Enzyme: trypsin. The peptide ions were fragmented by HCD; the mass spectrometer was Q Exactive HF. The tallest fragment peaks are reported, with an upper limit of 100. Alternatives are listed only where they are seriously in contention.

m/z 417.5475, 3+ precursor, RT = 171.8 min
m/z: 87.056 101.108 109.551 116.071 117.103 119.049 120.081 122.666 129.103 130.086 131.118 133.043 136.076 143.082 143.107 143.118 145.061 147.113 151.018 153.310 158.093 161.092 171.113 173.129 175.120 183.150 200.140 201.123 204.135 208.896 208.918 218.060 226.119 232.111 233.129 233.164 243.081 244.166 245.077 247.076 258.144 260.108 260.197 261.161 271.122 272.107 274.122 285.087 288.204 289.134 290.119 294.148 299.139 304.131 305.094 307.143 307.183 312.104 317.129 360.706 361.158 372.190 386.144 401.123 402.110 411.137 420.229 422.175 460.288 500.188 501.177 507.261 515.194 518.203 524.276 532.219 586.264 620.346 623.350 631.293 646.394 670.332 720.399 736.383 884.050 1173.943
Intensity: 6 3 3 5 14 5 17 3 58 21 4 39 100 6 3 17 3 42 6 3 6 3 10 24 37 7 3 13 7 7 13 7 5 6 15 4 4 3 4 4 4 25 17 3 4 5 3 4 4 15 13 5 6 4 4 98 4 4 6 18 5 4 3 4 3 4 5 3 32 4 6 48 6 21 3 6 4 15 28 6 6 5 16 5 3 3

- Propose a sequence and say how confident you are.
  VC[+57.0215]GSNLLSIC[+57.0215]K
Estimated confidence: 0.99

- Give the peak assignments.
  {"87.056": "imm(N)", "101.108": "imm(K)", "129.103": "y1-18", "130.086": "y1-17", "133.043": "imm(C(cam))", "147.113": "y1", "232.111": "a2", "260.108": "b2", "289.134": "a3", "290.119": "y2-17", "305.094": "internal C[+57.0215]GS", "307.143": "y2", "317.129": "b3", "361.158": "internal SIC[+57.0215]", "372.190": "internal GSNL", "420.229": "y3", "501.177": "b5-17", "507.261": "y4", "518.203": "b5", "620.346": "y5", "631.293": "b6"}

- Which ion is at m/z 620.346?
  The annotation at m/z 620.346 is y5, which stands for the last 5 residues (LSICK), charge 1+.

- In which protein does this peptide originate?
  Myelin proteolipid protein (PLP1, A0ABI7Z0I9), residues 295 to 305.

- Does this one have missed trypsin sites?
  There are none.